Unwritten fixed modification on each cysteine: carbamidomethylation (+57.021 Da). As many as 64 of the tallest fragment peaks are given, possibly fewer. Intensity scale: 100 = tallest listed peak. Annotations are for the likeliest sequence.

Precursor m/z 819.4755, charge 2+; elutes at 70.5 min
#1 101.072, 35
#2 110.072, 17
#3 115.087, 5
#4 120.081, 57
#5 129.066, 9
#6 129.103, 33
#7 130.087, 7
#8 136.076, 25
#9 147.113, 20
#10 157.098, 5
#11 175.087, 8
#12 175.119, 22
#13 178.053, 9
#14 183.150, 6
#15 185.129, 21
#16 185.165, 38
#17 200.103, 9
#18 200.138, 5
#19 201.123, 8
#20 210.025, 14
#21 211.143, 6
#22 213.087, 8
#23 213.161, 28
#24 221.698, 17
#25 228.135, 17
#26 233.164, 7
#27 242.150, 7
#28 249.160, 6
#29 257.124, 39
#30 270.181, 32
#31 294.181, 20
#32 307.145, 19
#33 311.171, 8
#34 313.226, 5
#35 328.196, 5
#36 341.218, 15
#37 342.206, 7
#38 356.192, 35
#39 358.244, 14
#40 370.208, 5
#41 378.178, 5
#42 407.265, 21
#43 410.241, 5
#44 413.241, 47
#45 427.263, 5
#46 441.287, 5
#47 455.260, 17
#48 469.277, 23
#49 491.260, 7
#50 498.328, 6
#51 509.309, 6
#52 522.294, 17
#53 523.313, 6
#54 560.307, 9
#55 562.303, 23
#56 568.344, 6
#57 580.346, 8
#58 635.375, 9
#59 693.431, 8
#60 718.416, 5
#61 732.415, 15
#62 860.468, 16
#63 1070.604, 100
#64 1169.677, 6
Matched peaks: 101.072 immonium Q; 129.103 y1-H2O; 130.087 y1-NH3; 147.113 y1; 185.165 a2; 213.161 b2; 228.135 internal VGA; 242.150 internal LGA; 257.124 internal GAQ; 270.181 b3; 307.145 y2; 313.226 a4; 341.218 b4; 356.192 internal VGAQ; 378.178 y3; 469.277 b5; 491.260 y4; 509.309 internal PLGAGI; 562.303 y5; 568.344 b6; 732.415 y7; 860.468 y9; 1070.604 y11; 1169.677 y12
Call: IVGAQVPLGAGIALACK
Confidence: 99%
PTMs: only the fixed ones; Chemical formula: C73H128N20O20S; Monoisotopic mass: 1636.9334 Da; Precursor mass error: +1.8 ppm; Taxon: Homo sapiens; Measured neutral mass: 1636.936 Da

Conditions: Sample from Homo sapiens. Peptide fragmentation: HCD.